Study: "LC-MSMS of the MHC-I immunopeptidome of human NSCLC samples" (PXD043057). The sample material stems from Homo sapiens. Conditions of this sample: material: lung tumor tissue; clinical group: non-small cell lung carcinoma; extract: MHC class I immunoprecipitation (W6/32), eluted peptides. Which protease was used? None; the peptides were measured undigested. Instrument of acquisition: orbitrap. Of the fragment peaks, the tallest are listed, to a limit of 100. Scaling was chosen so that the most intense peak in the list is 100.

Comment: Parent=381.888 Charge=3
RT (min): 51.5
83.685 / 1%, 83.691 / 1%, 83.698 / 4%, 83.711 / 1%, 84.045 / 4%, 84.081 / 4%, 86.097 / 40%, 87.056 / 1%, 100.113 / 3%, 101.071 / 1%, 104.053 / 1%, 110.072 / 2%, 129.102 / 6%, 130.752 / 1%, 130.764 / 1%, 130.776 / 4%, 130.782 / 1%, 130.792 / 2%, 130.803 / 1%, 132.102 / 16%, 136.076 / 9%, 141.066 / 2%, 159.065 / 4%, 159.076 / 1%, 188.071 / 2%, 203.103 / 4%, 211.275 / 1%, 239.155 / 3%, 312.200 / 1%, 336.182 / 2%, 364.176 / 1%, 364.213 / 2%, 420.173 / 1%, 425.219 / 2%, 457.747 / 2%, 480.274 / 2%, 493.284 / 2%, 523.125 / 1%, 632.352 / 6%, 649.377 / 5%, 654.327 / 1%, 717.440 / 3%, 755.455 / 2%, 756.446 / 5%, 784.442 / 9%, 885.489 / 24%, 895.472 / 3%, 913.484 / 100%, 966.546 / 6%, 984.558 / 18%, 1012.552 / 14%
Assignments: 132.102 y1, 336.182 b5++, 784.442 b6, 913.484 b7, 1012.552 b8, 654.327 b5-NH3, 895.472 b7-H2O, 756.446 a6, 885.489 a7, 984.558 a8, 84.045 imm E-H2O, 86.097 imm L/I, 101.071 imm Q
Candidate sequences:
#1 ERTRQLEVL (confident)
Chemical formula: C48H86N16O16
Explained intensity: 71%
Cleavages seen: 4 of 8
Precursor neutral mass: 1142.642 Da
Residues the ladder does not order: E1-Q5